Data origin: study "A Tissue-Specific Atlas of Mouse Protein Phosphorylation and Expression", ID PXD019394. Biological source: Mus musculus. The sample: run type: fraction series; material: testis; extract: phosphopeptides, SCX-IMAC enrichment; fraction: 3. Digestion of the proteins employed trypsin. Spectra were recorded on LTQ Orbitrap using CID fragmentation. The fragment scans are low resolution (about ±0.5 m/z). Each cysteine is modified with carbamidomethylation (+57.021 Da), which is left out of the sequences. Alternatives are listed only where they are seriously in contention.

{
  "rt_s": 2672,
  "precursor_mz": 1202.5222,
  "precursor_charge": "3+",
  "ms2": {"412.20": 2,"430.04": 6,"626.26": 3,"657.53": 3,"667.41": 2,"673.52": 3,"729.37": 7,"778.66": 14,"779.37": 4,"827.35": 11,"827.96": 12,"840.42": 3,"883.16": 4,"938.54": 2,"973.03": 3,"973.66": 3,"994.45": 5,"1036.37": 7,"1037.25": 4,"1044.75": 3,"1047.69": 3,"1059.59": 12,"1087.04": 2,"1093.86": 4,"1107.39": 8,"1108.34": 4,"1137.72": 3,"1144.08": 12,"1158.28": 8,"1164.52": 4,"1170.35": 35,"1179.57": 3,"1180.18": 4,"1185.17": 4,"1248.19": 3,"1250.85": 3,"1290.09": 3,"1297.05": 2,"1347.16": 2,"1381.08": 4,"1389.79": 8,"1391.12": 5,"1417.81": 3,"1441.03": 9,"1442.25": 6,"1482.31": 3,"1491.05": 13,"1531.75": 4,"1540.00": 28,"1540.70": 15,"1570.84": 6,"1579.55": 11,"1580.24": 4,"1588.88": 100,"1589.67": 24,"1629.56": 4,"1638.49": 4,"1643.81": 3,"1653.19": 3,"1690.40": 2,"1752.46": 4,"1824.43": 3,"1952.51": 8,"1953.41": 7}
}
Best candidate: SAGDVPVTTSDAFATSGGMAEPGS[+79.9663]PKAPVS[+79.9663]PDSAQR
Assignment confidence: 90%
Could also be: SAGDVPVTTSDAFATSGGMAEPGS[+79.9663]PKAPVSPDS[+79.9663]AQR [5%]
Same sequence; the site is what is uncertain.
Mods: phosphorylation on S24 and phosphorylation on S30
Intensity explained: 56%
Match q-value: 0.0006
From protein: Undifferentiated embryonic cell transcription factor 1 (Utf1, Q6J1H4)
Protein positions: 25-60
Peak identities, taking the likeliest candidate: b5 = 430.04 | b7 = 626.26 | y14²⁺ = 778.66 | y15²⁺ = 827.35 | y9 = 1036.37 | y9 M+1 = 1037.25 | y31³⁺ = 1059.59 | y21²⁺ = 1093.86 | y10 = 1107.39 | y10 M+1 = 1108.34 | y22²⁺ = 1144.08 | parent-H3PO4³⁺ = 1170.35 | y23²⁺ = 1179.57 | y26-H3PO4²⁺ = 1297.05 | y28-H3PO4²⁺ = 1391.12 | y29²⁺ or y30-H3PO4²⁺ = 1491.05 | y30²⁺ = 1540.00 | y31-H2O²⁺ = 1579.55 | y31²⁺ = 1588.88